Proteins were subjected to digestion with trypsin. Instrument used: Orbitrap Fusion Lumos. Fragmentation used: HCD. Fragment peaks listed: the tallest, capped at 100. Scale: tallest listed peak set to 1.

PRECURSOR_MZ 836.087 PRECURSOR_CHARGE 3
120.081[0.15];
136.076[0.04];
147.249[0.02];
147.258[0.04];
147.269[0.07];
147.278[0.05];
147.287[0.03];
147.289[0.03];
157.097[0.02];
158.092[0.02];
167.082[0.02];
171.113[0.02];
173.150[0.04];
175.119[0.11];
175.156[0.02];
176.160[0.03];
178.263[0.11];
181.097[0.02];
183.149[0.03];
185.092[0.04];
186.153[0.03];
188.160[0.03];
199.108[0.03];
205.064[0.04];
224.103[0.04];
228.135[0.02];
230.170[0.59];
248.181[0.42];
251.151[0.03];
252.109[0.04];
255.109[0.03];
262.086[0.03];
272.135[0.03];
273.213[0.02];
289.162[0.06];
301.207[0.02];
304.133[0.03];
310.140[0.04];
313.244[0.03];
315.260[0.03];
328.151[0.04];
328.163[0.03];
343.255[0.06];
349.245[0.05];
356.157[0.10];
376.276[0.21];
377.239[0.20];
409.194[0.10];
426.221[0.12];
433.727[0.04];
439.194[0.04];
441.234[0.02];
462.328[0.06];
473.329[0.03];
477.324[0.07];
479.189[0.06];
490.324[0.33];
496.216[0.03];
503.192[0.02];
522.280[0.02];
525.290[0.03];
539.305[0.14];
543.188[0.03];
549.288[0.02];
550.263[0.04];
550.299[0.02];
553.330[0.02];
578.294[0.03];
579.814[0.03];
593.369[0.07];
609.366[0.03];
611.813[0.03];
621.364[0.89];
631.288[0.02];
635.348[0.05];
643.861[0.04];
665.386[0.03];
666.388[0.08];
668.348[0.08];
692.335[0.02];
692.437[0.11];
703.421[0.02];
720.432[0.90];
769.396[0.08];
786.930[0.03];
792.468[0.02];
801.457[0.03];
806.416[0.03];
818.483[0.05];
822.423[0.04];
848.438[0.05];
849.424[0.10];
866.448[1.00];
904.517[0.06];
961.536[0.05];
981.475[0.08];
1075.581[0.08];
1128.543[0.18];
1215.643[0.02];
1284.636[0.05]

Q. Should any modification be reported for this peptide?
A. Modified: yes (a TMT 6/10/11-plex tag on the N-terminus and oxidation on M9).

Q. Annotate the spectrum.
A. 175.119 = y1+ | 289.162 = y2+ | 426.221 = y3+ | 539.305 = y4+ | 668.348 = y5+ | 769.396 = y6+ | 866.448 = y7+ | 433.727 = y7++ | 981.475 = y8+ | 1128.543 = y9+ | 1284.636 = y11+ | 377.239 = b1+ | 490.324 = b2+ | 621.364 = b3+ | 720.432 = b4+ | 904.517 = b6+ | 961.536 = b7+ | 1075.581 = b8+ | 158.092 = y1-NH3+ | 272.135 = y2-NH3+ | 409.194 = y3-NH3+ | 522.280 = y4-NH3+ | 848.438 = y7-H2O+ | 849.424 = y7-NH3+ | 1215.643 = b10-CH4SO+ | 349.245 = a1+ | 462.328 = a2+ | 593.369 = a3+ | 692.437 = a4+ | 157.097 = internal GV | 167.082 = internal PS-H2O | 171.113 = internal PT-CO | 181.097 = internal PT-H2O | 185.092 = internal PS | 199.108 = internal PT | 205.064 = internal M(ox)G | 251.151 = internal IH | 252.109 = internal HN | 262.086 = internal NM(ox) | 304.133 = internal M(ox)GV | 310.140 = internal PTE-H2O | 328.151 = internal PTE | 356.157 = internal PSGN | 441.234 = internal PTEI | 503.192 = internal PSGNM(ox) | 578.294 = internal PTEIH | 692.335 = internal PTEIHN | 120.081 = imm F | 230.170 = whole tag

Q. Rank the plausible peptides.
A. {"(tmt)-FIMVPSGNM(ox)GVFDPTEIHNR": "99%"}

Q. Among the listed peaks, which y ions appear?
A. y1, y2, y3, y4, y5, y6, y7, y8, y9 and y11.

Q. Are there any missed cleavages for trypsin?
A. Zero.

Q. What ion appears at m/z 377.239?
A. Identity of m/z 377.239: b1+ - the first residue (F), charge 1+.